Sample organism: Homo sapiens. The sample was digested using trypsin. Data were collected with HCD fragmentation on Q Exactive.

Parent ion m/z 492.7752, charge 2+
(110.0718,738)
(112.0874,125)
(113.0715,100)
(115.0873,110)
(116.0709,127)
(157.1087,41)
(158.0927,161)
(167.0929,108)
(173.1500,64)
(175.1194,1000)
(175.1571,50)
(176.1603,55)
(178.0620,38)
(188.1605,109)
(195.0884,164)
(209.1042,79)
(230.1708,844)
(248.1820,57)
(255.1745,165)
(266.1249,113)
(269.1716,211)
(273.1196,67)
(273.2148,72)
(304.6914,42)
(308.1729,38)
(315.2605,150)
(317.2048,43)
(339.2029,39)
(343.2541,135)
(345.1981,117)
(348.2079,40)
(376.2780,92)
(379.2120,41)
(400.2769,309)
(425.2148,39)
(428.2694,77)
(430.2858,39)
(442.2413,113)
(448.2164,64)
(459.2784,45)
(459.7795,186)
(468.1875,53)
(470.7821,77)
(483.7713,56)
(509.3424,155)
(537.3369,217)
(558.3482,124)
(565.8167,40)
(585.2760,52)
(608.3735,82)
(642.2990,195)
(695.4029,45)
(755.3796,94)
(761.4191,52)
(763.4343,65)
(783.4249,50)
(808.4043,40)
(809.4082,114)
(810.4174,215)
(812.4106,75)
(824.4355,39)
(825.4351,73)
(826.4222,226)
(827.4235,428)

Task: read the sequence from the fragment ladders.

A precursor at m/z 492.7752 with charge 2+ means a neutral mass of 983.536 Da.

y ladder (C-terminus first), start = water + proton (19.018):
y1 175.1194: +156.1016 = R
y? 448.2164: +273.0970 = a gap consistent with C(+57.02) + L/I, or S + W
y? 585.2760: +137.0596 = H
y? 642.2990: +57.0230 = G
How far from the last y ion to MH+? 342.24 = L/I with the terminal +229.16

The b series goes from the N-terminus, and its starting value is a proton (1.007):
b1 343.2541: +342.2468 = L/I with the terminal +229.16
b2 400.2769: +57.0228 = G
b3 537.3369: +137.0600 = H
b4 608.3735: +71.0366 = A
b5 695.4029: +87.0294 = S
Between the last b ion and the whole peptide (MH+ - H2O): 271.13 = a gap consistent with D + R

Between the cleavages of b 695.4029 and y 175.1194, by the precursor mass: 115.03 = D

[TMT6plex]-LGHASDR, calculated mass 983.535 Da, is the peptide that was matched. The mass differences alone cannot distinguish L from I.

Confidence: very high, 99%
Annotated peaks:
ion	m/z
imm H	110.0718
imm R-17	112.0874
y1-18	157.1087
y1-17	158.0927
GH-28 internal	167.0929
y1	175.1194
GH internal	195.0884
HA internal	209.1042
cleaved tag	230.1708
GHA internal	266.1249
y2-17	273.1196
b4^2	304.6914
a1	315.2605
b5-18^2	339.2029
b1	343.2541
b5^2	348.2079
b2	400.2769
y4	448.2164
parent-18^2	483.7713
a3	509.3424
b3	537.3369
y5	585.2760
b4	608.3735
y6	642.2990
b5	695.4029